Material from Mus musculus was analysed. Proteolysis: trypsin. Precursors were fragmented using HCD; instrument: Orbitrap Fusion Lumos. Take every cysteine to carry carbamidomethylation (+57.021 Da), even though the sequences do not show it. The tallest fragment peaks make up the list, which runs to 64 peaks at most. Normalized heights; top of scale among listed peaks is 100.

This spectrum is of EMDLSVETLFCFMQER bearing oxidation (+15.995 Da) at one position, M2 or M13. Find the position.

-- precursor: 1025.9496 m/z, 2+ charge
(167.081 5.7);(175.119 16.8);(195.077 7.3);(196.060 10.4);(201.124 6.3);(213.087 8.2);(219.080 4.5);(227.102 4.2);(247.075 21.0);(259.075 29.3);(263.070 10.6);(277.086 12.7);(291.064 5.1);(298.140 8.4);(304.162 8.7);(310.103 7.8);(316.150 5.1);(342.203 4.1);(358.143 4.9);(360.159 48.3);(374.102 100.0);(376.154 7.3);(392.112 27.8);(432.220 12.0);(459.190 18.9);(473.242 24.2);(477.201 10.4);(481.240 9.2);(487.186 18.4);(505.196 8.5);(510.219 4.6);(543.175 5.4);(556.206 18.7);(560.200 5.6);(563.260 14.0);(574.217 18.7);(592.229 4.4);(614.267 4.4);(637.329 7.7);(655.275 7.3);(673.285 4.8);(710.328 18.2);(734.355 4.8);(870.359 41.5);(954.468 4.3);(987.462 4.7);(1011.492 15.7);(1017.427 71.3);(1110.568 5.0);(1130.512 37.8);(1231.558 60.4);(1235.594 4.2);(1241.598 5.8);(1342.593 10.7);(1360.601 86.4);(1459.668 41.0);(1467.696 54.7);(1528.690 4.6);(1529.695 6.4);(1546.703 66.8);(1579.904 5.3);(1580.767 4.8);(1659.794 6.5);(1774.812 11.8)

What is seen for y9 at 1231.558, y10 at 1360.601 and y12 at 1546.703 fits M2 and does not fit M13. The modification is located at M2, i.e. EM[+15.9949]DLSVETLFCFMQER.

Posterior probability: 99%
Peaks accounted for: b3-H2O (374.102); y10 (1360.601); y7 (1017.427); y12 (1546.703); y9 (1231.558); y6 (870.359); y11 (1459.668); y8 (1130.512); b2-H2O (259.075); b3 (392.112); b5-H2O (574.217); b4-H2O (487.186); y5 (710.328); y1 (175.119); y4 (563.260); b2 (277.086); y3 (432.220); y14 (1774.812); y10-H2O (1342.593); internal M[+15.9949]D (263.070); a4 (477.201); y2 (304.162); b4 (505.196); internal DLS-H2O (298.140); b2-CH4SO (213.087); internal M[+15.9949]DL (376.154); y13 (1659.794); y12-H2O isotope (1529.695); internal LS (201.124); internal DLS (316.150); b6-H2O (673.285); y12-H2O (1528.690); b5 (592.229)